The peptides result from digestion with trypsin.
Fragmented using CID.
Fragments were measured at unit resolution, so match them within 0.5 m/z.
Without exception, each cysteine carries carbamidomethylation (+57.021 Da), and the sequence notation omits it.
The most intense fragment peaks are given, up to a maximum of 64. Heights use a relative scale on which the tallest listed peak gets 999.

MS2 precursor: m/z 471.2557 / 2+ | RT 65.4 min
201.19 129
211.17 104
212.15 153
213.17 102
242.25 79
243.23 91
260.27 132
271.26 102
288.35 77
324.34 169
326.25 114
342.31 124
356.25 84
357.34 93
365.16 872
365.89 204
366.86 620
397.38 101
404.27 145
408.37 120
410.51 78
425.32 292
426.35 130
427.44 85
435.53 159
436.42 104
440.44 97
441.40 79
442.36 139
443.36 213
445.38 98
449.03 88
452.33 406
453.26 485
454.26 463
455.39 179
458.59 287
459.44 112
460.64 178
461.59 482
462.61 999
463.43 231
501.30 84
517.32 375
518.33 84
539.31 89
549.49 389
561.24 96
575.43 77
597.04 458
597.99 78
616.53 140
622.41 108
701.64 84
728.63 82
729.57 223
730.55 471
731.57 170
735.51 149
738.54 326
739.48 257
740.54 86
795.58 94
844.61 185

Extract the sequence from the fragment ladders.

Neutral mass 940.497 Da (precursor m/z 471.2557, 2+).

y ions, from the C-terminus, starting at water plus a proton (19.018):
y ion 404.27: +385.25 = a stretch of undetermined residues
y ion 517.32: +113.05 = L/I
y ion 616.53: +99.21 = V
y ion 730.55: +114.02 = N
y ion 844.61: +114.06 = N
Last y -> MH+ (whole peptide): 96.89 = P

b ions, from the N-terminus, starting at a proton (1.007):
b2 212.15: +211.14 = a gap, perhaps N + P
b3 326.25: +114.10 = N
b4 425.32: +99.07 = V
b ion 795.58: +370.26 = a stretch of undetermined residues
From the end of the b ladder to the whole peptide (MH+, less water): 127.91 = K/Q

b 795.58 plus y 404.27 differs from the neutral mass plus two protons by 257.34 = a gap, perhaps A + W, or C(+57.02) + P, or E + K/Q, or R + T

Combined: PNNVL[257.34 Da](K/Q). These steps give only the mass of each gap. Leu and Ile weigh the same, so both are written L.

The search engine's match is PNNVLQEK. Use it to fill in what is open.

Gap 257.34 -> QE (257.101)
Its calculated mass is 940.498 Da, and the precursor gives 940.497.

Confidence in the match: near certain
Peak identities: {"b2": 212.15, "b3": 326.25, "y6 2+": 365.89, "y3": 404.27, "b4-NH3": 408.37, "b4": 425.32, "p-H2O 2+": 462.61, "y4": 517.32, "y4 13C": 518.33, "y5": 616.53, "y6": 730.55, "y6 13C": 731.57, "b7": 795.58, "y7": 844.61}